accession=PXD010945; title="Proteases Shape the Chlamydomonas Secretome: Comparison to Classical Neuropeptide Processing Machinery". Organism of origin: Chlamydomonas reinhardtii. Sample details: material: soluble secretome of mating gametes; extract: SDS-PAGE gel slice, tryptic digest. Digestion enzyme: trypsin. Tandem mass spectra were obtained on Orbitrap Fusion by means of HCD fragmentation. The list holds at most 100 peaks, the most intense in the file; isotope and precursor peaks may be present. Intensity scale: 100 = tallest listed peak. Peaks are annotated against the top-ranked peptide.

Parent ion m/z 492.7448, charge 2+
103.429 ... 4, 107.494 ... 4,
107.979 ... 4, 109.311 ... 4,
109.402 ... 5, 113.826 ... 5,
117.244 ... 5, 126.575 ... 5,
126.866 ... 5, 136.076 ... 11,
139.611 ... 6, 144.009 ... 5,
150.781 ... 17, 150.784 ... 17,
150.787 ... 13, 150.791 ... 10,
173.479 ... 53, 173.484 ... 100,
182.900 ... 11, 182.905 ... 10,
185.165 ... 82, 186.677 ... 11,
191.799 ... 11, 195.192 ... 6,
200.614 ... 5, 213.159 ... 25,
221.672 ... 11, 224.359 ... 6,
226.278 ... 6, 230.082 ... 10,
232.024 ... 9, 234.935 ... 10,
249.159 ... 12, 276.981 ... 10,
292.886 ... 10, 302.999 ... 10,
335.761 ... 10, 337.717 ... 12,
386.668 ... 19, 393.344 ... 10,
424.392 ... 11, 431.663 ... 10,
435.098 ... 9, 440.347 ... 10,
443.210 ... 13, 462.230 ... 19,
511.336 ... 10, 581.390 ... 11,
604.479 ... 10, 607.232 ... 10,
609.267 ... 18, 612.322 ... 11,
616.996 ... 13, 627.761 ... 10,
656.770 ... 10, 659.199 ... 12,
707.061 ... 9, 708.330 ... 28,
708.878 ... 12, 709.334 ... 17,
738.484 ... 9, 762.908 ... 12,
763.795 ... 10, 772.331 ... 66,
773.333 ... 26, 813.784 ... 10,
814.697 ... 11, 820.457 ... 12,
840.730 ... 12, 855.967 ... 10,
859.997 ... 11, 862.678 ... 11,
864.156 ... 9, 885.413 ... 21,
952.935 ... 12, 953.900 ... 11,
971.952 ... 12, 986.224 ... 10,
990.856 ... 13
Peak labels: 136.076 (Y immonium), 185.165 (a2), 213.159 (b2), 386.668 (y6(2+)), 443.210 (y7(2+)), 462.230 (y4), 609.267 (y5), 708.330 (y6-CH4SO), 709.334 (y6-CH4SO iso1), 772.331 (y6), 773.333 (y6 iso1), 885.413 (y7)
Best match: VLYM[Oxidation]SNNK (confidence 99%)
Mods: oxidation on M4 | Precursor mass error: +0.4 ppm | Explained intensity: 31% | Bonds covered: 4 of 7 | Precursor neutral mass: 983.475 Da | Stretches of unproven order: S5-K8